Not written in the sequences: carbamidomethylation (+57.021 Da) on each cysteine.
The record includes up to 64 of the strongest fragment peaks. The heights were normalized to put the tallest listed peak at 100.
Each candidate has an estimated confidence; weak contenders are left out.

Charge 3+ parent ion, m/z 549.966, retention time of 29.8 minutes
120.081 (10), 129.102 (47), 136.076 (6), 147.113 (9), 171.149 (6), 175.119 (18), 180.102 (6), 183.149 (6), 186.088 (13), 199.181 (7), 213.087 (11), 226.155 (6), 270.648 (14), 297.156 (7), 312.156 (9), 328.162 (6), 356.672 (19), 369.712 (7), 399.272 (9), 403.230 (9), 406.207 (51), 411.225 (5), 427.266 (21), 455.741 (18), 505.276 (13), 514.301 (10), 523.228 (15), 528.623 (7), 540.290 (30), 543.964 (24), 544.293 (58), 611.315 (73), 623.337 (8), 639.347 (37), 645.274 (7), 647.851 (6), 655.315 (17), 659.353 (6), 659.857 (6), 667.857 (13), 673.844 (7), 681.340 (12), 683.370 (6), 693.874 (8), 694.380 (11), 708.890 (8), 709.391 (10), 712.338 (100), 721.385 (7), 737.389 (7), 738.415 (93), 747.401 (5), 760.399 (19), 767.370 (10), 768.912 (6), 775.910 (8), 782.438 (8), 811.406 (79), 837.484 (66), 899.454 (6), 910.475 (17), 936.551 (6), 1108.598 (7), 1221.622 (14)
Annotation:
175.119: y1 +R
403.230: y3 +ID
540.290: y4 +H
270.648: y4²⁺
655.315: y5 +D
328.162: y5²⁺
712.338: y6 +G
356.672: y6²⁺
811.406: y7 +V
406.207: y7²⁺
910.475: y8 +V
455.741: y8²⁺
505.276: y9²⁺ +V
1221.622: y11 +PD
611.315: y11²⁺
667.857: y12²⁺ +I
760.399: y14²⁺ +GQ
427.266: b4
639.347: b6 +PD
738.415: b7 +V
369.712: b7²⁺
837.484: b8 +V
936.551: b9 +V
1108.598: b11 +GD
623.337: b12²⁺ +H
737.389: b14²⁺ +ID
297.156: b3-NH3
721.385: b7-NH3
399.272: a4
543.964: precursor-H2O³⁺
544.293: precursor-NH3³⁺
186.088: int(GQ)
213.087: int(PD)
312.156: int(PDV)
411.225: int(PDVV)
Peptide: KGQIPDVVVGDHIDR
Conf.: 0.99
Modifications: none
Chemical formula: C71H118N22O23
Matched intensity: 77%

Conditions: The technique used to fragment the peptides was HCD. These are synthetic peptides, not a digest.